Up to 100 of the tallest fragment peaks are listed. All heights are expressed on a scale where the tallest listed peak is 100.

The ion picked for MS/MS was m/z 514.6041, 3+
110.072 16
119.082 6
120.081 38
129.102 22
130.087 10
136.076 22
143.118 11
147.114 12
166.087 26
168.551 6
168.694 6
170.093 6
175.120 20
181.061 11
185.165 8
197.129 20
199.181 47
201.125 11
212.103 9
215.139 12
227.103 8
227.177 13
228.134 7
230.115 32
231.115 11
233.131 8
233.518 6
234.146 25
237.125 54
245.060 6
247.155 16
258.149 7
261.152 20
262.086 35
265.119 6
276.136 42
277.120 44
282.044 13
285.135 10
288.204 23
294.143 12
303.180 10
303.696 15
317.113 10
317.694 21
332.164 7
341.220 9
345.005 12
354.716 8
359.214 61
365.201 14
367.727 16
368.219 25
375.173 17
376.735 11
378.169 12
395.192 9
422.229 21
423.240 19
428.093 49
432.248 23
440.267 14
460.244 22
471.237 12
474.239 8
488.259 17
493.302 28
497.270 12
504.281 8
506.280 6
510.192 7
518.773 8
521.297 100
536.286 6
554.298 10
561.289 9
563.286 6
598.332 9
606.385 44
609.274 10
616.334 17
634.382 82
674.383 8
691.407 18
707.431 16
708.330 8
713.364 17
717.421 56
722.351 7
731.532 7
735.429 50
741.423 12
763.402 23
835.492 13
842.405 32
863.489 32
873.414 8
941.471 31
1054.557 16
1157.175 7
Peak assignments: a2 199.181, y8 842.405, y9 941.471, y2 234.146, y1-H2O 129.102, y7 713.364, b4 488.259, immonium H 110.072, y10 1054.557, b2 227.177, y1 147.114, y9++ 471.237, y1-NH3 130.087, b3 341.220, y6 598.332, y10-H2O++ 518.773
Assignment: LINM[Oxidation]IVEDGAHVSK, probability 0.90
Formula: C66H112N18O22S | Theoretical neutral mass: 1540.7919 Da | Precursor mass error: -0.9 ppm | Share of listed intensity explained: 16% | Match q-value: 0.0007 | Protein: Acetyl-CoA carboxylase, isoform A (Acc, A1Z784) | Position in protein: 899-912 | Protein's organism: Drosophila melanogaster | Measured neutral mass: 1540.790 Da

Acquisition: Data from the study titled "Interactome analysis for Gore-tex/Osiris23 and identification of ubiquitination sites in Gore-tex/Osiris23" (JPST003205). The sample under study is from Drosophila melanogaster. Recorded for this sample: strain: Schneider 2 (S2) cells; material: cultured cells; medium: Sf-900II serum-free medium. Protein cleavage by trypsin.